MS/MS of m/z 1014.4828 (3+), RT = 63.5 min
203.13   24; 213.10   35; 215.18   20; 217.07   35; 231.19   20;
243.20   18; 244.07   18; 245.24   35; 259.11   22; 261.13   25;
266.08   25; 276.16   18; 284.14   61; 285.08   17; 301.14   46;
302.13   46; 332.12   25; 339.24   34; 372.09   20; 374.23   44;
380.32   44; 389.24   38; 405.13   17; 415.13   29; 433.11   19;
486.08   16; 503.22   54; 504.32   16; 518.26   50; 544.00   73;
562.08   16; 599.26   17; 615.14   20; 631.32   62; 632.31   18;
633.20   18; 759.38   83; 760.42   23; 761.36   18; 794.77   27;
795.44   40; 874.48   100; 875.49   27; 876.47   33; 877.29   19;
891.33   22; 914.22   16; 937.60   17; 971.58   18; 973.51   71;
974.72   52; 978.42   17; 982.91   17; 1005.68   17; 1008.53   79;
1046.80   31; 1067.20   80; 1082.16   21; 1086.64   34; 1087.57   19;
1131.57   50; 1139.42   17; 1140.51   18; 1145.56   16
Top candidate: ETAMEAFEHQDYPFEELVDKLELTR picked at isotope +1
Estimated confidence: fair
Also possible: ETAMEAFEHQ[Deamidated]DYPFEELVDKLELTR - speculative
Protein match: Plipastatin synthase subunit C (ppsC, P39847)
Position in protein: 1358-1382
Measured neutral mass: 3040.427 Da (M+1 peak)
Fragment matches (best match):
a2	203.13
b2-H2O	213.10
b2	231.19
y2-NH3	259.11
y2	276.16
b3-H2O	284.14
y6++	380.32
y3	389.24
a4	405.13
b4-H2O	415.13
b4	433.11
y4	518.26
y9++	544.00
b5	562.08
b6-H2O	615.14
y5	631.32
y5 isotope	632.31
y6	759.38
y6 isotope	760.42
y13++	794.77
y7	874.48
y7 isotope	875.49
y14++	876.47
b8-H2O	891.33
y23+++	937.60
y8	973.51
y9	1086.64
y9 isotope	1087.57

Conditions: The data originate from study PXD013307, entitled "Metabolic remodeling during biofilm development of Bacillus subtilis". Derived from Bacillus subtilis subsp. subtilis NCIB 3610 = ATCC 6051 = DSM 10. Experimental condition: strain: NCIB 3610; material: pellicle biofilm cells; time: 28 h. Cleavage enzyme: trypsin. Note that fragmentation was by HCD. The fragment scans are low resolution (about ±0.5 m/z).